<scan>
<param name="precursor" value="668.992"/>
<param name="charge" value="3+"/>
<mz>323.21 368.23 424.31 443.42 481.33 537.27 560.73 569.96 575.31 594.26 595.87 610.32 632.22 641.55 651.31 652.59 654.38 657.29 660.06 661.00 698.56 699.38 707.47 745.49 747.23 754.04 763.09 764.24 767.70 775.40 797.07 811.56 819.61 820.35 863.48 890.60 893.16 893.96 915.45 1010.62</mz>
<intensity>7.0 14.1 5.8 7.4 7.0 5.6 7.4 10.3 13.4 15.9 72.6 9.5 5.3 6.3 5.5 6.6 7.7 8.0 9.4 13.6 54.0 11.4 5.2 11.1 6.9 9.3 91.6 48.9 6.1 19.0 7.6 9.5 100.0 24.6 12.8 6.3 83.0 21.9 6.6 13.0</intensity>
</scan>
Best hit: GYFIEPTVFADVKDEM(ox)K
Conf.: 90%
Lower-ranked matches: none in contention
Molecular formula: C92H137N19O29S; Matched intensity: 59%; Bonds covered: 5 of 16; Precursor neutral mass: 2003.954 Da
Ion assignments:
  819.61 y14(2+)
  763.09 y13(2+)
  893.16 y15(2+)
  595.87 y15(3+)
  698.56 y12(2+)
  368.23 b3
  863.48 y7-17
  610.32 b5
  754.04 y13-18(2+)
  481.33 b4
  747.23 y6-18
  707.47 b6

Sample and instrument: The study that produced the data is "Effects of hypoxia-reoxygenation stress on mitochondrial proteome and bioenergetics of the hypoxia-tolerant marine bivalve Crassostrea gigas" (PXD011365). The sample was prepared from Magallana gigas. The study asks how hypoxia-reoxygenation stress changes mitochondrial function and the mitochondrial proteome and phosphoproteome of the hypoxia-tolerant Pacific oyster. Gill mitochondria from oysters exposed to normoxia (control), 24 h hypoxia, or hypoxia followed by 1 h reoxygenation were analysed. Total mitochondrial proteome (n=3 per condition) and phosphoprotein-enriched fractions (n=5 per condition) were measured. Sample details: material: gill mitochondria; extract: phosphoprotein-enriched mitochondrial proteins. Enzymatic digestion was performed using trypsin. Fragment m/z values are accurate only to about 0.5.